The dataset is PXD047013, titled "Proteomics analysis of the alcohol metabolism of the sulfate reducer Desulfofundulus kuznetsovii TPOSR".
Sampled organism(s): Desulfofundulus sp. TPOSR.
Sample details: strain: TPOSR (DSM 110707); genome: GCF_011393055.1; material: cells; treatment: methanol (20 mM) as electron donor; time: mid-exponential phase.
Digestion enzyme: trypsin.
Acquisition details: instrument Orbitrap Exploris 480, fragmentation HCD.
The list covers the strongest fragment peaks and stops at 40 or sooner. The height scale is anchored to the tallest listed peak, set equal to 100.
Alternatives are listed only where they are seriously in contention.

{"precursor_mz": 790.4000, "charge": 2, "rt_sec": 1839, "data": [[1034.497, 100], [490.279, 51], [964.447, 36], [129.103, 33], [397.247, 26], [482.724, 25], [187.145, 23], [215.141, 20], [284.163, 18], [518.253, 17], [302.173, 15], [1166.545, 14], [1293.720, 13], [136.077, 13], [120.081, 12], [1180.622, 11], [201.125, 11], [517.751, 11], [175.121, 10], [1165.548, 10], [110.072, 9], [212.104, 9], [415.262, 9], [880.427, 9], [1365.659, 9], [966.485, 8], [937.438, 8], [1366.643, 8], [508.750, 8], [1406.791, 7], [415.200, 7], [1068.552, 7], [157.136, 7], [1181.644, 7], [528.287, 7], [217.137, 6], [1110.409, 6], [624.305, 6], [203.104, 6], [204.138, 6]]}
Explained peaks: 120.081 (Imm-F), 175.121 (y(1)), 187.145 (a(2)), 201.125 (IS internal), 215.141 (b(2)), 284.163 (b(3)-H2O), 302.173 (b(3)), 397.247 (b(4)-H2O), 415.262 (b(4)), 490.279 (y(4)), 508.750 (y(10)-H2O++), 517.751 (y(10)++), 528.287 (b(5)-H2O), 880.427 (y(8)), 937.438 (y(9)), 1034.497 (y(10)), 1165.548 (y(11)), 1166.545 (y(11) M+1), 1365.659 (y(13))
Suggested sequence: TISLMPGTSSDPAFR - almost certain
PTMs: none
Calculated mass: 1578.7712 Da
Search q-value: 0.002
Protein match: Formate--tetrahydrofolate ligase (fhs, A0A1M6DXT7)
Neutral mass: 1578.785 Da
Specificity: one end was not made by the enzyme